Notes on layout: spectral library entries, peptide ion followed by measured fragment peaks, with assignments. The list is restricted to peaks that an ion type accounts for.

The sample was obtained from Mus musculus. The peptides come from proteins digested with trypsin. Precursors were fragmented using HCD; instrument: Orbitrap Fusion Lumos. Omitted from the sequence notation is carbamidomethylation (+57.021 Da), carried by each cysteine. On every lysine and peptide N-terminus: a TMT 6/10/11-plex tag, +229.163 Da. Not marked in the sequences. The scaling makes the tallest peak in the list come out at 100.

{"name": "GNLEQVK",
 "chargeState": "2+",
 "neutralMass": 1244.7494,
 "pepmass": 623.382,
 "mzs": [230.170, 259.197, 287.192, 373.240, 376.276, 401.235, 475.344, 486.324, 514.319, 585.393, 586.377, 603.403, 614.378, 614.868, 643.361, 714.435, 732.446, 743.425, 771.420, 842.493, 845.529, 870.488, 942.546, 959.572],
 "intensities": [100.0, 4.8, 15.5, 10.9, 57.4, 25.8, 24.9, 19.1, 21.1, 3.0, 8.1, 26.6, 12.0, 22.2, 56.8, 6.2, 25.3, 14.6, 68.2, 12.5, 13.7, 28.9, 4.0, 10.6],
 "assignment": ["tag ion", "a1", "b1", "a2", "y1", "b2", "y2", "a3", "b3", "y3-H2O", "y3-NH3", "y3", "p-H2O 2+", "p-NH3 2+", "b4", "y4-H2O", "y4", "a5", "b5", "a6", "y5", "b6", "y6-NH3", "y6"]}
Conf.: very high, 99%

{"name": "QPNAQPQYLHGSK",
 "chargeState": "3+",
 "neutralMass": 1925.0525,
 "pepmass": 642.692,
 "mzs": [136.076, 195.088, 198.124, 212.103, 226.119, 230.170, 251.150, 283.140, 320.192, 320.684, 329.198, 330.234, 358.229, 376.276, 389.182, 411.199, 414.215, 463.308, 502.265, 502.319, 520.329, 541.328, 569.324, 579.827, 580.329, 612.366, 635.349, 639.329, 640.362, 657.388, 740.425, 751.395, 768.420, 770.472, 933.534, 934.538, 976.505, 993.530, 994.533, 1044.568, 1128.593, 1156.596, 1158.644, 1269.676],
 "intensities": [13.7, 7.0, 4.7, 7.4, 34.7, 36.8, 3.3, 9.1, 4.0, 14.2, 26.1, 13.1, 55.4, 27.5, 16.3, 7.1, 2.5, 21.1, 3.4, 3.3, 93.0, 2.5, 22.9, 5.5, 7.9, 11.7, 4.5, 2.4, 30.7, 74.2, 10.9, 2.8, 100.0, 21.9, 9.8, 11.4, 2.4, 12.9, 14.3, 2.5, 6.0, 8.9, 12.1, 3.1],
 "assignment": ["imm. Y", "int HG", "int QP-CO", "int PN", "int QP", "tag ion", "int LH", "int PNA", "y4-H2O 2+", "y4-NH3 2+", "y4 2+", "a1", "b1", "y1", "int PQY", "int PNAQ", "int YLH", "y2", "int PQYL", "y3-H2O", "y3", "a3", "b3", "y8 2+", "y8 2+ isotope", "a4", "y9-NH3 2+", "int PQYLH", "b4", "y4", "a5", "b5-NH3", "b5", "y5", "y6", "y6 isotope", "b7-NH3", "b7", "b7 isotope", "y7-NH3", "a8", "b8", "y8", "b9"]}
Conf.: very high, 99%

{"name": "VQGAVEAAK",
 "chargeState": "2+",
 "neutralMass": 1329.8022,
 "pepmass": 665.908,
 "mzs": [186.087, 229.118, 230.170, 257.125, 301.244, 329.239, 356.193, 376.276, 429.302, 447.313, 457.297, 486.324, 514.319, 518.350, 557.361, 585.356, 629.382, 647.393, 656.430, 656.903, 657.395, 684.424, 746.461, 785.472, 796.439, 813.466, 817.498, 856.509, 874.519, 884.503, 927.545, 955.540, 984.567, 985.551, 1002.577],
 "intensities": [1.6, 1.6, 100.0, 3.7, 33.6, 43.4, 2.4, 43.1, 5.2, 26.6, 29.6, 2.2, 17.8, 35.8, 16.0, 40.4, 5.1, 34.5, 9.7, 5.8, 9.4, 30.7, 22.8, 5.6, 1.3, 45.1, 10.7, 4.0, 36.9, 31.7, 2.5, 19.2, 6.3, 16.8, 40.6],
 "assignment": ["int QG", "int VE", "tag ion", "int QGA", "a1", "b1", "int QGAV", "y1", "a2", "y2", "b2", "a3", "b3", "y3", "a4", "b4", "y4-H2O", "y4", "a5", "p-H2O 2+", "p-NH3 2+", "b5", "y5", "a6", "b6-NH3", "b6", "y6", "y7-H2O", "y7", "b7", "a8", "b8", "y8-H2O", "y8-NH3", "y8"]}
Conf.: very high, 99%

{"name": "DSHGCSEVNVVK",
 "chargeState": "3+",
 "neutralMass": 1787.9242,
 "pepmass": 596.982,
 "mzs": [133.043, 230.170, 285.148, 313.659, 345.197, 376.276, 393.674, 428.185, 432.230, 437.190, 475.345, 492.706, 493.208, 501.712, 502.213, 541.293, 551.246, 569.288, 574.413, 608.267, 626.310, 671.429, 688.455, 758.346, 786.340, 787.527, 855.359, 974.419, 975.422, 1002.414, 1003.417],
 "intensities": [6.2, 40.9, 24.3, 19.9, 11.5, 100.0, 33.2, 18.8, 15.1, 13.3, 85.1, 24.2, 29.3, 39.1, 39.2, 9.8, 6.0, 28.3, 25.9, 6.8, 22.6, 8.1, 48.2, 6.4, 9.1, 8.4, 3.8, 5.1, 5.1, 9.8, 12.1],
 "assignment": ["imm. C(cam)", "tag ion", "b3 2+", "b4 2+", "b1", "y1", "b5 2+", "b6-H2O 2+", "b2", "b6 2+", "y2", "b7-H2O 2+", "b7-H2O 2+ isotope", "b7 2+", "b7 2+ isotope", "a3", "b8 2+", "b3", "y3", "b9 2+", "b4", "y4-NH3", "y4", "a5", "b5", "y5", "b6-H2O", "a7", "a7 isotope", "b7", "b7 isotope"]}
Conf.: very high, 99%

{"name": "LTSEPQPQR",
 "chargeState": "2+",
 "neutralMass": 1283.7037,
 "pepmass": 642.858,
 "mzs": [158.093, 175.119, 198.124, 226.119, 230.170, 286.151, 315.260, 343.254, 383.204, 400.231, 416.307, 444.302, 451.230, 503.340, 513.324, 531.335, 608.316, 625.342, 632.382, 633.854, 660.377, 754.384, 757.430, 841.417, 857.493, 867.478, 885.488, 942.464, 1082.604, 1110.590],
 "intensities": [3.9, 26.6, 4.1, 27.7, 53.6, 7.0, 21.8, 28.3, 53.2, 16.8, 2.6, 16.3, 3.1, 3.9, 3.7, 17.2, 12.7, 100.0, 30.2, 9.2, 97.4, 7.0, 13.5, 18.0, 22.7, 4.4, 55.3, 56.6, 2.6, 5.1],
 "assignment": ["y1-NH3", "y1", "int PQ-CO", "int PQ", "tag ion", "y2-NH3", "a1", "b1", "y3-NH3", "y3", "a2", "b2", "int PQPQ", "a3", "b3-H2O", "b3", "y5-NH3", "y5", "a4", "p-H2O 2+", "b4", "y6", "b5", "y7", "a6", "b6-H2O", "b6", "y8", "a8", "b8"]}
Conf.: very high, 99%